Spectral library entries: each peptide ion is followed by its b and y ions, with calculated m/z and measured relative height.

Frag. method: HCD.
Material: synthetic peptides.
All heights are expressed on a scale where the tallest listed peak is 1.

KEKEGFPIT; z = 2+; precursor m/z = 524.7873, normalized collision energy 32
120.066[0.13] "y1"|233.150[0.04] "y2"
258.145[0.04] "b2"|330.202[0.20] "y3"
360.190[0.03] "b6 2+"|408.716[1.00] "b7 2+"
465.258[0.39] "b8 2+"|477.271[0.01] "y4"
515.282[0.02] "b4"|572.304[0.02] "b5"
719.372[0.50] "b6"|791.430[0.05] "y7"
816.425[0.05] "b7"|920.472[0.06] "y8"
929.509[0.12] "b8"

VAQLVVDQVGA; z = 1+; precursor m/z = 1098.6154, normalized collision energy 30
147.076[0.01] "y2"|171.113[0.06] "b2"
299.171[0.73] "b3"|374.203[0.02] "y4"
412.255[1.00] "b4"|511.324[0.89] "b5"
588.299[0.04] "y6"|610.392[0.26] "b6"
725.419[0.13] "b7"|853.478[0.27] "b8"
952.546[0.11] "b9"

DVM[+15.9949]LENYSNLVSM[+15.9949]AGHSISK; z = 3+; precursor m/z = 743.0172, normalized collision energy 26
147.113[0.04] "y1"|215.103[0.18] "b2"
234.145[0.06] "y2"|347.229[0.02] "y3"
362.138[0.54] "b3"|434.261[0.05] "y4"
467.227[0.04] "y9 2+"|475.222[0.10] "b4"
516.761[0.03] "y10 2+"|571.320[0.02] "y5"
573.303[0.01] "y11 2+"|604.265[0.06] "b5"
628.341[0.05] "y6"|630.324[0.04] "y12 2+"
673.840[0.16] "y13 2+"|699.378[0.05] "y7"
755.372[0.18] "y14 2+"|812.393[0.51] "y15 2+"
846.414[0.03] "y8"|876.915[0.73] "y16 2+"
881.371[0.03] "b7"|933.446[1.00] "y9"
1006.974[0.46] "y18 2+"|1032.514[0.09] "y10"
1346.673[0.03] "y13"

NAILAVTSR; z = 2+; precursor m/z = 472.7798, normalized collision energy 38
175.119[0.19] "y1"|186.087[0.45] "b2"
262.151[0.04] "y2"|299.171[0.32] "b3"
363.199[0.11] "y3"|462.267[0.18] "y4"
533.304[0.61] "y5"|646.388[1.00] "y6"
759.472[0.37] "y7"|830.509[0.02] "y8"

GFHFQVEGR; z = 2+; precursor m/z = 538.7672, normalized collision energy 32
175.119[0.06] "y1"|232.140[0.22] "y2"
342.156[0.44] "b3"|361.183[0.09] "y3"
436.722[0.92] "y7 2+"|460.251[0.15] "y4"
489.224[0.06] "b4"|510.257[0.07] "y8 2+"
588.310[0.48] "y5"|617.283[0.05] "b5"
716.352[0.03] "b6"|735.378[1.00] "y6"
845.394[0.02] "b7"|872.437[0.14] "y7"

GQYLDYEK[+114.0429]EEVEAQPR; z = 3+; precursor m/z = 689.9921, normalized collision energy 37
175.119[0.20] "y1"|186.087[1.00] "b2"
272.172[0.44] "y2"|349.151[0.25] "b3"
400.230[0.18] "y3"|471.267[0.77] "y4"
600.310[0.98] "y5"|699.378[0.62] "y6"
828.421[0.73] "y7"|957.464[0.80] "y8"
1199.601[0.26] "y9"|1328.644[0.10] "y10"
1491.707[0.07] "y11"

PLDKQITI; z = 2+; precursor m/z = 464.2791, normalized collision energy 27
132.102[0.39] "y1"|211.144[0.36] "b2"
233.150[1.00] "y2"|291.666[0.03] "b5 2+"
326.171[0.16] "b3"|346.234[0.03] "y3"
348.208[0.16] "b6 2+"|398.732[0.69] "b7 2+"
454.266[0.20] "b4"|474.292[0.05] "y4"
582.325[0.39] "b5"|602.387[0.09] "y5"
695.409[0.76] "b6"|717.414[0.81] "y6"
796.456[0.39] "b7"|830.498[0.48] "y7"

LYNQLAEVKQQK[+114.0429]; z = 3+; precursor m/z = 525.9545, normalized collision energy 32
261.156[0.65] "y1"|277.155[0.60] "b2"
389.214[0.13] "y2"|391.198[0.19] "b3"
472.762[0.08] "y7 2+"|517.273[0.27] "y3"
519.256[0.41] "b4"|529.304[0.09] "y8 2+"
593.333[0.27] "y9 2+"|632.340[0.20] "b5"
645.368[0.70] "y4"|650.354[0.17] "y10 2+"
703.377[0.34] "b6"|744.436[0.59] "y5"
873.479[0.58] "y6"|944.516[1.00] "y7"
1057.600[0.65] "y8"

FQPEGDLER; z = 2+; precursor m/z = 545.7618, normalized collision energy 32
175.119[0.04] "y1"|276.134[0.18] "b2"
408.198[0.28] "y7 2+"|417.246[0.08] "y3"
589.294[0.14] "y5"|718.337[0.08] "y6"
815.389[1.00] "y7"

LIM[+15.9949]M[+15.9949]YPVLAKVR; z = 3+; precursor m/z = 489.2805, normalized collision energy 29
175.119[0.15] "y1"|227.175[0.27] "b2"
237.163[0.05] "y4 2+"|274.187[0.09] "y2"
293.705[0.09] "y5 2+"|374.211[0.07] "b3"
391.766[0.15] "y7 2+"|402.282[0.12] "y3"
473.319[0.38] "y4"|521.246[0.05] "b4"
546.815[0.15] "y9 2+"|586.404[0.41] "y5"
620.333[1.00] "y10 2+"|676.875[0.14] "y11 2+"
684.310[0.19] "b5"|685.472[0.07] "y6"
782.525[0.36] "y7"|880.431[0.05] "b7"
945.588[0.12] "y8"|1092.623[0.02] "y9"